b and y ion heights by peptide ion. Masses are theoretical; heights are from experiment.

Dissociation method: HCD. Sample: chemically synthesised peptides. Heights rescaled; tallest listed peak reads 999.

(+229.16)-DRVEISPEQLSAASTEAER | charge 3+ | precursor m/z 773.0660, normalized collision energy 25
175.119|241 [y(1)]
345.197|69 [b(1)]
365.208|138 [b(4)(2+)]
375.199|138 [y(3)]
421.750|69 [b(5)(2+)]
465.266|172 [b(6)(2+)]
504.241|34 [y(4)]
578.314|413 [b(8)(2+)]
605.289|103 [y(5)]
642.343|999 [b(9)(2+)]
692.321|344 [y(6)]
694.836|103 [y(13)(2+)]
698.885|827 [b(10)(2+)]
742.401|551 [b(11)(2+)]
763.358|517 [y(7)]
777.920|310 [b(12)(2+)]
813.438|241 [b(13)(2+)]
834.395|413 [y(8)]
842.493|69 [b(5)]
856.954|69 [b(14)(2+)]
921.427|861 [y(9)]
929.525|138 [b(6)]
972.000|103 [b(16)(2+)]
987.000|34 [y(18)(2+)]
1007.518|34 [b(17)(2+)]
1034.511|276 [y(10)]
1072.039|103 [b(18)(2+)]
1155.621|103 [b(8)]
1162.570|138 [y(11)]
1283.679|69 [b(9)]
1388.665|34 [y(13)]

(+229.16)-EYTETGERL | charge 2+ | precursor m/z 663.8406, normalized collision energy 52
132.102|50 [y(1)]
288.203|230 [y(2)]
359.213|999 [b(1)]
417.246|20 [y(3)]
474.267|40 [y(4)]
522.276|430 [b(2)]
575.315|130 [y(5)]
623.324|280 [b(3)]
704.357|20 [y(6)]
752.366|150 [b(4)]
853.414|30 [b(5)]
910.436|20 [b(6)]
968.468|10 [y(8)]

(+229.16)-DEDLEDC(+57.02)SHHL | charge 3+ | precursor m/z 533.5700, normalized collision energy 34
132.102|20 [y(1)]
247.130|10 [y(4)(2+)]
269.161|160 [y(2)]
327.145|50 [y(5)(2+)]
345.197|40 [b(1)]
384.658|60 [y(6)(2+)]
406.220|60 [y(3)]
449.180|20 [y(7)(2+)]
474.240|120 [b(2)]
493.252|70 [y(4)]
505.722|10 [y(8)(2+)]
589.267|999 [b(3)]
653.282|100 [y(5)]
702.351|380 [b(4)]
768.309|210 [y(6)]
831.393|70 [b(5)]
897.352|80 [y(7)]
946.420|50 [b(6)]

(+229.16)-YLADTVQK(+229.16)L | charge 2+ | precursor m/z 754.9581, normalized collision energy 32
393.234|899 [b(1)]
489.360|340 [y(2)]
506.318|589 [b(2)]
577.355|340 [b(3)]
617.418|390 [y(3)]
689.411|699 [b(8)(2+)]
692.382|999 [b(4)]
716.487|190 [y(4)]
793.429|220 [b(5)]
817.534|769 [y(5)]
892.498|210 [b(6)]
932.561|270 [y(6)]
1003.599|330 [y(7)]
1020.556|140 [b(7)]
1116.683|310 [y(8)]

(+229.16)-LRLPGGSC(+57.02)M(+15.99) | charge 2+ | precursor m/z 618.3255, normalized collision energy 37
166.053|519 [y(1)]
326.084|346 [y(2)]
343.254|211 [b(1)]
355.250|96 [b(4)(2+)]
383.760|154 [b(5)(2+)]
412.271|192 [b(6)(2+)]
413.116|38 [y(3)]
455.787|480 [b(7)(2+)]
499.355|653 [b(2)]
527.159|19 [y(5)]
535.803|999 [b(8)(2+)]
612.439|250 [b(3)]
624.212|230 [y(6)]
737.296|38 [y(7)]
766.514|115 [b(5)]
823.535|192 [b(6)]
910.567|250 [b(7)]
1070.598|58 [b(8)]

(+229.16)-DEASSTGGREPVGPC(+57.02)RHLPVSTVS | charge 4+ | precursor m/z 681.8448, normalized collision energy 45
106.050|220 [y(1)]
205.118|230 [y(2)]
345.197|790 [b(1)]
474.240|582 [b(2)]
545.277|417 [b(3)]
545.770|527 [b(9)(2+)]
610.291|450 [b(10)(2+)]
629.306|999 [b(16)(3+)]
632.309|318 [b(4)]
658.818|143 [b(11)(2+)]
674.992|758 [b(17)(3+)]
698.357|121 [y(20)(3+)]
708.352|296 [b(12)(2+)]
712.687|340 [b(18)(3+)]
719.341|285 [b(5)]
736.863|450 [b(13)(2+)]
745.038|99 [b(19)(3+)]
778.060|66 [b(20)(3+)]
820.389|198 [b(6)]
865.404|187 [b(15)(2+)]
877.410|55 [b(7)]
934.432|165 [b(8)]
943.455|176 [b(16)(2+)]

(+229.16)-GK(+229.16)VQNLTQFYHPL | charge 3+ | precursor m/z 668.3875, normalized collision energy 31
229.155|999 [y(2)]
366.214|90 [y(3)]
372.263|20 [b(3)(2+)]
436.292|30 [b(4)(2+)]
493.313|70 [b(5)(2+)]
549.855|100 [b(6)(2+)]
600.379|130 [b(7)(2+)]
664.409|669 [b(8)(2+)]
737.943|989 [b(9)(2+)]
819.474|789 [b(10)(2+)]
888.004|230 [b(11)(2+)]
905.452|10 [y(7)]
1199.751|10 [b(7)]
1637.942|20 [b(10)]

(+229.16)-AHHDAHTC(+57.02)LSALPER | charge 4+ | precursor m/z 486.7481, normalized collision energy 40
175.119|539 [y(1)]
201.111|120 [y(3)(2+)]
219.637|20 [b(2)(2+)]
257.653|20 [y(4)(2+)]
288.166|40 [b(3)(2+)]
300.154|80 [b(6)(3+)]
301.207|210 [b(1)]
304.162|100 [y(2)]
333.837|80 [b(7)(3+)]
345.680|260 [b(4)(2+)]
381.198|160 [b(5)(2+)]
387.180|90 [b(8)(3+)]
401.214|999 [y(3)]
438.266|420 [b(2)]
449.728|390 [b(6)(2+)]
453.886|20 [b(10)(3+)]
500.252|150 [b(7)(2+)]
514.298|240 [y(4)]
575.325|70 [b(3)]
580.267|180 [b(8)(2+)]
585.336|300 [y(5)]
627.817|20 [y(11)(2+)]
636.809|60 [b(9)(2+)]
672.367|460 [y(6)]
680.325|40 [b(10)(2+)]
690.352|330 [b(4)]
761.389|230 [b(5)]
785.452|130 [y(7)]
898.448|30 [b(6)]
945.482|30 [y(8)]
1046.530|20 [y(9)]

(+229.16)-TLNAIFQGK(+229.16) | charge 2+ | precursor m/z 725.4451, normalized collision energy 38
331.218|799 [b(1)]
376.276|280 [y(1)]
433.297|729 [y(2)]
444.302|410 [b(2)]
558.345|739 [b(3)]
561.356|480 [y(3)]
629.382|999 [b(4)]
708.424|939 [y(4)]
742.466|619 [b(5)]
821.508|270 [y(5)]
889.534|240 [b(6)]
892.545|210 [y(6)]
1006.588|210 [y(7)]
1017.593|160 [b(7)]
1074.615|40 [b(8)]
1119.672|130 [y(8)]

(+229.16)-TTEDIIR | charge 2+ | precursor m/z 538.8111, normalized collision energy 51
175.119|989 [y(1)]
288.203|120 [y(2)]
331.218|210 [b(1)]
401.287|380 [y(3)]
432.266|140 [b(2)]
516.314|80 [y(4)]
561.308|260 [b(3)]
645.357|20 [y(5)]
676.335|999 [b(4)]
746.404|30 [y(6)]
789.419|20 [b(5)]